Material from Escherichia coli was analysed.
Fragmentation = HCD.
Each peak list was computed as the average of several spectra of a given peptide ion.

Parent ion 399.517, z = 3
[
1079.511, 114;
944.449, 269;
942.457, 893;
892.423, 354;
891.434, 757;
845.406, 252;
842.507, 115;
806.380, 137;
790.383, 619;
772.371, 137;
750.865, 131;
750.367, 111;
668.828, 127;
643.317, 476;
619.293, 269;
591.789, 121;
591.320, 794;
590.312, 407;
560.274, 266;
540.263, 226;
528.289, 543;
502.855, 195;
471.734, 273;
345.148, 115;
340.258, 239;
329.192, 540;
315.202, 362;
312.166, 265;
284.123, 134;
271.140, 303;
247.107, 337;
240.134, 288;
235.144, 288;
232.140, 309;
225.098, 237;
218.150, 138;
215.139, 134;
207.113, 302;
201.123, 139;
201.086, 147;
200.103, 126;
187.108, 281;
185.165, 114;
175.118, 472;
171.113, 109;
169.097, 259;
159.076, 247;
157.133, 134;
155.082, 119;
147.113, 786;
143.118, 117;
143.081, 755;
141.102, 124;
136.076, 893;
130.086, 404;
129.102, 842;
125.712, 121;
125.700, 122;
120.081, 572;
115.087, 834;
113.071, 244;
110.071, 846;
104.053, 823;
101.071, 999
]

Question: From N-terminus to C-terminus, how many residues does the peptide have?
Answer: Residue count: 11.

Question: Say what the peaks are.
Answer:
175.118 y1
232.140 y2
329.192 y3
528.289 y5
643.317 y6
790.383 y7
891.434 y8
159.076 b2
312.166 y3-NH3
772.371 y7-H2O
101.071 imm Q
104.053 imm M
120.081 imm F
892.423 y8+i

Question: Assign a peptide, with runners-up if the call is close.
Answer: TGM(ox)TFDAQPGR (confidence 99%)

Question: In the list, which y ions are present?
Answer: y1, y2, y3, y5, y6, y7 and y8.

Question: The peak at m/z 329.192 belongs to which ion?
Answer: m/z 329.192 is assigned as y3, that is, the last 3 residues (PGR), charge 1+.